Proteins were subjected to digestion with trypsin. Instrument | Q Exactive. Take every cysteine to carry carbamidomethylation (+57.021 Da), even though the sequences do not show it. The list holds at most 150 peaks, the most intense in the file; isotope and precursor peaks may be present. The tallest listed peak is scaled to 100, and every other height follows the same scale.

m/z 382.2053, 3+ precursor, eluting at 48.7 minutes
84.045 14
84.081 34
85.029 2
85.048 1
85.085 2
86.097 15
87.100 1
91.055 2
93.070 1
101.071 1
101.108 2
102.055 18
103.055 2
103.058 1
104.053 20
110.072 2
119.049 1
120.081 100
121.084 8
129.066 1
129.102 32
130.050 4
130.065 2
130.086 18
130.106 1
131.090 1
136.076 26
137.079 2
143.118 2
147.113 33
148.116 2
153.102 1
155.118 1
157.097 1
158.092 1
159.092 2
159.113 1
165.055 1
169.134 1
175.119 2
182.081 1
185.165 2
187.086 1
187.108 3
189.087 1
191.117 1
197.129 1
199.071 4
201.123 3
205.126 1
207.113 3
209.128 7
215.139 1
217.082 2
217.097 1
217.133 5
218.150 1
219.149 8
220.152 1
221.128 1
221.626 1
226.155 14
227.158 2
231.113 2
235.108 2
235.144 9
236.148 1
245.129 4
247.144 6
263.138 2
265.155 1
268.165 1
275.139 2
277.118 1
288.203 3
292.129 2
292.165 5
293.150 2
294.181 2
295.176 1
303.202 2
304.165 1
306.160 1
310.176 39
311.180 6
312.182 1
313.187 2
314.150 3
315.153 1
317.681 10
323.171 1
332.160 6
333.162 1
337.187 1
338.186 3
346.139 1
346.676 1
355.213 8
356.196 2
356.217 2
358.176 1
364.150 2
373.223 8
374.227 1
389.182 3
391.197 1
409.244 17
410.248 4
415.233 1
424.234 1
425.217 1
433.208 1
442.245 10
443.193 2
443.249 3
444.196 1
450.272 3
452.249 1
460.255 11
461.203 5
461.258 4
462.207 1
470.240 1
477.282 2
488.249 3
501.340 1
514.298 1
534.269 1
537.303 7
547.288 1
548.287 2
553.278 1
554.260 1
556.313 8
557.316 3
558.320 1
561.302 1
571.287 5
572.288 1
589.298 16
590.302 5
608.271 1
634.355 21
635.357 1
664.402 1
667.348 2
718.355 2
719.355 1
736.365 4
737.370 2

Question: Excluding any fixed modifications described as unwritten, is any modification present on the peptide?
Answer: Nope.

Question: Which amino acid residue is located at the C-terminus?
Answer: Lysine, K.

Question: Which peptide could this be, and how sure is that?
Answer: KPFSEFVYK - 0.99

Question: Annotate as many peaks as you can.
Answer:
ion	m/z
y1 +K	147.113
y2 +Y	310.176
y3 +V	409.244
y3^2	205.126
y4 +F	556.313
b2 +KP	226.155
b3 +F	373.223
b4 +S	460.255
b5 +E	589.298
b6 +F	736.365
y1-H2O	129.102
y1-NH3	130.086
y2-H2O	292.165
y2-NH3	293.150
y5-H2O	667.348
b2-NH3	209.128
b3-H2O	355.213
b3-NH3	356.196
b4-H2O	442.245
b4-H2O^2	221.626
b5-H2O	571.287
b6-H2O	718.355
a1	101.108
a5	561.302
internal-SE-CO	189.087
internal-SE-H2O	199.071
internal-FS-CO	207.113
internal-SE	217.082
internal-FS-H2O	217.097
internal-PF-CO	217.133
internal-FV-CO	219.149
internal-FS	235.108
internal-VY-CO	235.144
internal-PF	245.129
internal-FV	247.144
internal-VY	263.138
internal-EF	277.118
internal-PFS-H2O	314.150
internal-PFS	332.160
internal-FSE-H2O	346.139
internal-FSE	364.150
internal-PFSE	461.203
internal-PFSEF	608.271
immonium E-H2O	84.045
immonium K-NH3	84.081
immonium E	102.055
immonium F	120.081
immonium Y	136.076
immonium E-H2O isotope	85.048
immonium K-NH3 isotope	85.085
immonium E isotope	103.058
immonium F isotope	121.084
y1-NH3 isotope	131.090
immonium Y isotope	137.079
y1 isotope	148.116
internal-FV-CO isotope	220.152
b2 isotope	227.158
internal-VY-CO isotope	236.148
y2 isotope	311.180
y2 2nd isotope	312.182
internal-PFS-H2O isotope	315.153
internal-PFS isotope	333.162
b3-H2O isotope	356.217
b3 isotope	374.227
y3 isotope	410.248
b4-H2O isotope	443.249
b4 isotope	461.258
internal-PFSE isotope	462.207
y4 isotope	557.316
y4 2nd isotope	558.320
b5-H2O isotope	572.288
b5 isotope	590.302
b6-H2O isotope	719.355
b6 isotope	737.370

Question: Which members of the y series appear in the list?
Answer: y1, y2, y3 and y4.

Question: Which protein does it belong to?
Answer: Dihydropyrimidinase (A0A8C4F8V0), residues 462 to 470 (shared; other genes: 1).

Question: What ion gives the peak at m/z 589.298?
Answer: m/z 589.298, ion b5, the first 5 residues (KPFSE), charge 1+.

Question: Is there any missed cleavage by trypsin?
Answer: Zero.